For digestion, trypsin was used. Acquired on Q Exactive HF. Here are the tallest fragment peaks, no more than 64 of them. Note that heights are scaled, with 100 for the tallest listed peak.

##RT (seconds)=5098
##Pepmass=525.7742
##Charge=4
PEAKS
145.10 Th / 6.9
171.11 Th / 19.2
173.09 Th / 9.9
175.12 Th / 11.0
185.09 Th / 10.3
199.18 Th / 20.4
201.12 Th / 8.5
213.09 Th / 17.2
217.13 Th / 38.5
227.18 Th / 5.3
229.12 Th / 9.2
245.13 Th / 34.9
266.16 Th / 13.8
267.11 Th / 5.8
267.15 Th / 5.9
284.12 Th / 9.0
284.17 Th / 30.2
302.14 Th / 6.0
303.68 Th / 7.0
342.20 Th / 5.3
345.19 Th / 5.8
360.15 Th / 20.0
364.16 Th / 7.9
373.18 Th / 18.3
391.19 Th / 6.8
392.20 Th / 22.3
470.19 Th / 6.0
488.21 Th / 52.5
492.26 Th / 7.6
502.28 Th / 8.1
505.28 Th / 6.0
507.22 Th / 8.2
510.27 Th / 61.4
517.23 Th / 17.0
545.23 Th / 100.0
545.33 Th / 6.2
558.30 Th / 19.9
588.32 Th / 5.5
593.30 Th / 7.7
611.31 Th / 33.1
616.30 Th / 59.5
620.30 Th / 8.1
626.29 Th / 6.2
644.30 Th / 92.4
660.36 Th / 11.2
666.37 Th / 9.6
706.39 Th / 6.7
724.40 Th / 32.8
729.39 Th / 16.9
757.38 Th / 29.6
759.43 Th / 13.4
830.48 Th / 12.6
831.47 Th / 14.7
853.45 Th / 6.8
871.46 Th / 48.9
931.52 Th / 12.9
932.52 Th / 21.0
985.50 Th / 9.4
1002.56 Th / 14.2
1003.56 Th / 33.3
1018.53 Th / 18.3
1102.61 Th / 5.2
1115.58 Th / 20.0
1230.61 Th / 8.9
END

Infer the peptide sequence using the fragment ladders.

The neutral mass calculated from the precursor m/z 525.7742 and charge 4+ is 2099.068 Da.

Start at 19.018 (water plus a proton) and follow the y series from the C-terminus:
y2 284.17: +265.15 = maybe H + K; order not shown
y4 510.27: +226.10 = maybe E + P; order not shown
y5 611.31: +101.04 = T
y6 724.40: +113.09 = L/I
y7 871.46: +147.06 = F
y8 1018.53: +147.07 = F
y9 1115.58: +97.05 = P
y10 1230.61: +115.03 = D
How far from the last y ion to MH+? 869.46 = a gap of unknown composition

The b series is read from the N-terminus and starts from a proton (1.007):
b(n) 373.18: +372.17 = a gap consistent with W + W
b(n) 488.21: +115.03 = a gap consistent with D
b(n) 545.23: +57.02 = G
b(n) 644.30: +99.07 = V
b(n) 757.38: +113.08 = L/I
b(n) 985.50: +228.12 = maybe D + L/I, or E + V; order not shown

Between the cleavages of b 757.38 and y 1230.61, by the precursor mass: 113.09 = L/I

Sequence with mass gaps: [372.17 Da][115.03 Da]GVLLDPFFLT[226.10 Da][265.15 Da]. I and L are not distinguished.

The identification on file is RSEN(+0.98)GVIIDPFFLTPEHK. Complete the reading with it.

- RSE: calculated 372.176, observed 372.17
- N(+0.98): calculated 115.027, observed 115.03
- PE: calculated 226.095, observed 226.10
- HK: calculated 265.154, observed 265.15
Whole peptide: calculated 2099.069 Da, measured 2099.068.

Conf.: 0.99
Annotated peaks:
b5 545.23
b6 644.30
y4 510.27
a6 616.30
b4 488.21
y7 871.46
int. PF-CO 217.13
int. PF 245.13
y5 611.31
y6 724.40
y2 284.17
b7 757.38
int. PFF 392.20
int. II-CO 199.18
int. DPF 360.15
y9 1115.58
y9++ 558.30
y8 1018.53
b3 373.18
int. DP 213.09
a5 517.23
a7 729.39
y2-H2O 266.16
int. DP-CO 185.09
b9 985.50
int. ID 229.12
y10 1230.61
int. ID-CO 201.12
int. DPFF 507.22
int. PEH 364.16
y5-H2O 593.30
y4-H2O 492.26
y6-H2O 706.39
b6-H2O 626.29
b4-H2O 470.19
int. PFFL 505.28
a3 345.19
int. EH 267.11
int. IID 342.20
int. II 227.18